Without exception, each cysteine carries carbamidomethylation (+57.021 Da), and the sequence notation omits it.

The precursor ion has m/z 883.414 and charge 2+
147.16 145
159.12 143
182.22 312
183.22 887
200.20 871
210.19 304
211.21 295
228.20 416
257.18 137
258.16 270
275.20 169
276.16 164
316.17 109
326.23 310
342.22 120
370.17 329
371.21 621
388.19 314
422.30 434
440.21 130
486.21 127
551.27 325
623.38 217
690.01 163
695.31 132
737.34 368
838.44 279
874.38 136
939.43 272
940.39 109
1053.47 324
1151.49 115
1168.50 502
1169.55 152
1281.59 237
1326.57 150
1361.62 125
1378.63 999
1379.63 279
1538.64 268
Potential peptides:
* QVCPLDNTTWEFQK - 99%
Elemental formula: C78H116N20O25S
Bonds covered: 12 of 13
Identified fragments: 147.16 [y1] | 159.12 [W immonium] | 200.20 [a2] | 210.19 [b2-H2O] | 228.20 [b2] | 257.18 [y2-H2O] | 258.16 [y2-NH3] | 275.20 [y2] | 370.17 [b3-H2O] | 371.21 [b3-NH3] | 388.19 [b3] | 422.30 [y3] | 551.27 [y4] | 690.01 [y11^2+] | 695.31 [b6-H2O] | 737.34 [y5] | 838.44 [y6] | 874.38 [precursor-H2O^2+] | 939.43 [y7] | 940.39 [y7 13C] | 1053.47 [y8] | 1151.49 [y9-NH3] | 1168.50 [y9] | 1169.55 [y9 13C] | 1281.59 [y10] | 1326.57 [b11-H2O] | 1361.62 [y11-NH3] | 1378.63 [y11] | 1379.63 [y11 13C] | 1538.64 [y12]

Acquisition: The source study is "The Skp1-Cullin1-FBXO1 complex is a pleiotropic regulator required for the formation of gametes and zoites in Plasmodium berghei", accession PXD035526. The material is from Plasmodium berghei anka. Conditions of this sample: strain: ANKA; extract: anti-HA co-immunoprecipitation. The fragment scans are low resolution (about ±0.5 m/z).